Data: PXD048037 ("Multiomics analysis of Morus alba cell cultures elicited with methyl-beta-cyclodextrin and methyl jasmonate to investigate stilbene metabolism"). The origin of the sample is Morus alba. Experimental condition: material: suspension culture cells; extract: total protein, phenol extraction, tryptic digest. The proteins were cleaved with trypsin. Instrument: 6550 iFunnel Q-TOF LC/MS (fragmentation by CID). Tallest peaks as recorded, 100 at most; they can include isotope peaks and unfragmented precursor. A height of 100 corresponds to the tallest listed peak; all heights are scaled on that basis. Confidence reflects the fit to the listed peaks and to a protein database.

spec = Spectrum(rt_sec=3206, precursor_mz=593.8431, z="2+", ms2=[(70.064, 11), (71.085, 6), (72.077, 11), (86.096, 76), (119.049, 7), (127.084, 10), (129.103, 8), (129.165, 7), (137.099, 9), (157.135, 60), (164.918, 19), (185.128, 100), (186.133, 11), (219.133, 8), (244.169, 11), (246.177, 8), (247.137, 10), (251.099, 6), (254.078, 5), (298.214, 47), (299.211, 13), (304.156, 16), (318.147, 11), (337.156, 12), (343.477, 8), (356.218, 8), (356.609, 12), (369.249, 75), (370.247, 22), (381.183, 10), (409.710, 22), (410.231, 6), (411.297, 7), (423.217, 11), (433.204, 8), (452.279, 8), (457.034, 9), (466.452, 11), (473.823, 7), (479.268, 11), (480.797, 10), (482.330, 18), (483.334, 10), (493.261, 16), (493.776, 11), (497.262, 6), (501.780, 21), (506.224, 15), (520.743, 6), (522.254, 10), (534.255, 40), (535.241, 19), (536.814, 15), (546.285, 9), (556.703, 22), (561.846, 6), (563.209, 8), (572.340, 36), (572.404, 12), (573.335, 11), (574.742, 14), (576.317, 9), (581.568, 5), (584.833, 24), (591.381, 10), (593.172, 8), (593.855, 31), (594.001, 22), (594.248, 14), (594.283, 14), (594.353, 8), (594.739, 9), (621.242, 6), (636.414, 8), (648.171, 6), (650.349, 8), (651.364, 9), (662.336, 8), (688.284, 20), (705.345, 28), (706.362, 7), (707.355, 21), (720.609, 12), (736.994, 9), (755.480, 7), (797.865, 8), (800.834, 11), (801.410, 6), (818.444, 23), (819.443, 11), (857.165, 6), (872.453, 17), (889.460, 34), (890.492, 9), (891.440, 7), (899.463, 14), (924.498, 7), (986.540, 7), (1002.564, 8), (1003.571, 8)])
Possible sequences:
1) ALLALK[Carbamyl]TEER (90%)
From protein: Hyaluronan/mRNA-binding protein domain-containing protein (L484_024026, W9RPW5)
Order taken from the database: A1-L2, E9-R10
Annotated peaks: imm(L/I) at 86.096, a2 at 157.135, b2 at 185.128, b2 13C at 186.133, b3 at 298.214, y2 at 304.156, b4 at 369.249, int. LLAL at 411.297, y3 at 433.204, b5 at 482.330, b5 13C at 483.334, y8-NH3 2+ at 493.261, y8 2+ at 501.780, y4 at 534.255, p-H2O 2+ at 584.833, b6-NH3 at 636.414, y5 at 705.345, y6-NH3 at 801.410, y6 at 818.444, y6 13C at 819.443, y7-NH3 at 872.453, y7 at 889.460, y8 at 1002.564, y8 13C at 1003.571